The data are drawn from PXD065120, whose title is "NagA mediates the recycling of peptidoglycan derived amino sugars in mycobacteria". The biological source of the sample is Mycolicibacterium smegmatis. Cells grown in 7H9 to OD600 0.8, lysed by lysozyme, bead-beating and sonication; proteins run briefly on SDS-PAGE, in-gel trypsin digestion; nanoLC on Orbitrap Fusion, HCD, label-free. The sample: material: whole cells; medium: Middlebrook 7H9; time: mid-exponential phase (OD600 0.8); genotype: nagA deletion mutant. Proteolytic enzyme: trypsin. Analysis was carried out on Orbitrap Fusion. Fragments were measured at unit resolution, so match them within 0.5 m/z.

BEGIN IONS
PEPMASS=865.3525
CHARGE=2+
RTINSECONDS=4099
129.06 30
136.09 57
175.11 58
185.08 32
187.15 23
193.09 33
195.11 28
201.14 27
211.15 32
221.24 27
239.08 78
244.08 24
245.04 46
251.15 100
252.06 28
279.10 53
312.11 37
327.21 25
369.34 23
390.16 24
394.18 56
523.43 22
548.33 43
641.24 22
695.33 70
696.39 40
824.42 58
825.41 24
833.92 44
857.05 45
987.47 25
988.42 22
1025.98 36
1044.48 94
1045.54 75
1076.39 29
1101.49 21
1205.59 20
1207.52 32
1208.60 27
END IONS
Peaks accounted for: y(1) +R at 175.11, y(4) +AGS at 390.16, y(6) +GT at 548.33, y(7) +F at 695.33, y(8) +E at 824.42, y(9) +Y at 987.47, y(10) +G at 1044.48, y(11) +Y at 1207.52, b(2) +DY at 279.10, b(3) +D at 394.18, y(2)-H2O at 244.08, a(2) at 251.15, imm(Y) at 136.09, y(7) iso1 at 696.39, y(8) iso1 at 825.41, y(10) iso1 at 1045.54, y(11) iso1 at 1208.60
What it could be:
- DYDEYGYEFGTAGSR - 0.99
Bonds covered: 10 of 14
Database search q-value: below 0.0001
Residues whose order the peaks leave open: D1-Y2, G10-T11, A12-S14